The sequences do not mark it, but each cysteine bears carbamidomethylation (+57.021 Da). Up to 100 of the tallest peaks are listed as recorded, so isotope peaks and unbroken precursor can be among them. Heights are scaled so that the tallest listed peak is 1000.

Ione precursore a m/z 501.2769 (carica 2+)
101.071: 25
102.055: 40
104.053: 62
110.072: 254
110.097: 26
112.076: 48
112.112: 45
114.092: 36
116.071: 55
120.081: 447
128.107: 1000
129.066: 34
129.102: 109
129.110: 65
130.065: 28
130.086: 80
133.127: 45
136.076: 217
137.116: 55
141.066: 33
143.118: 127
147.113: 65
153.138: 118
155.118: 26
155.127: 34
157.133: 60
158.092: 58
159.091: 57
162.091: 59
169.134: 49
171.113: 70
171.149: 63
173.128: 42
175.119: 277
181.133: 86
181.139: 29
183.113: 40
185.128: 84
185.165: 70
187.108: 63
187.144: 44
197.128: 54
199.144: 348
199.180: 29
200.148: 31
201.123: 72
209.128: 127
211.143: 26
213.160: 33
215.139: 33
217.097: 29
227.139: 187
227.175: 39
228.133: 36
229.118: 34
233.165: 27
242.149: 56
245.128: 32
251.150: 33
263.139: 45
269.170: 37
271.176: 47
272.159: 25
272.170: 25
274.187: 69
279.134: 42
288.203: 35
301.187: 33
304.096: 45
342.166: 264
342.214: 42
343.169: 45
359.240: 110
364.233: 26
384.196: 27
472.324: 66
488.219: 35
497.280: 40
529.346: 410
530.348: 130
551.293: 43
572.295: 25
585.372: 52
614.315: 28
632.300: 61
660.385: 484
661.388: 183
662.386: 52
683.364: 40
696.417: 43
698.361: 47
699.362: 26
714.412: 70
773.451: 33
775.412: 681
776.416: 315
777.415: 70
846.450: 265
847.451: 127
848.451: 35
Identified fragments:
- y1, 175.119
- y2, 288.203
- y3, 359.240
- y4, 472.324
- y5, 529.346
- y6, 660.385
- y7, 775.412
- y8, 846.450
- b2, 227.139
- b3, 342.166
- y1-NH3, 158.092
- y2-NH3, 271.176
- y3-NH3, 342.214
- b2-H2O, 209.128
- a1, 128.107
- a2, 199.144
- int. GI-CO, 143.118
- int. IA-CO, 157.133
- int. GI, 171.113
- int. IA, 185.128
- int. GIA, 242.149
- int. DMG, 304.096
- imm(M), 104.053
- a1 isotope, 129.110
- a2 isotope, 200.148
- b3 isotope, 343.169
- y5 isotope, 530.348
- y6 isotope, 661.388
- y6 2nd isotope, 662.386
- y7 isotope, 776.416
- y7 2nd isotope, 777.415
- y8 isotope, 847.451
- y8 2nd isotope, 848.451
Peptide: [Acetyl]-LADMGIAIR (confidence 0.99)
Mods: acetylation on the N-terminus | Share of listed intensity explained: 61% | Bonds covered: 8 of 8 | Observed mass: 1000.539 Da

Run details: The sample comes from Homo sapiens. Cleavage enzyme: trypsin. Dissociation method: HCD.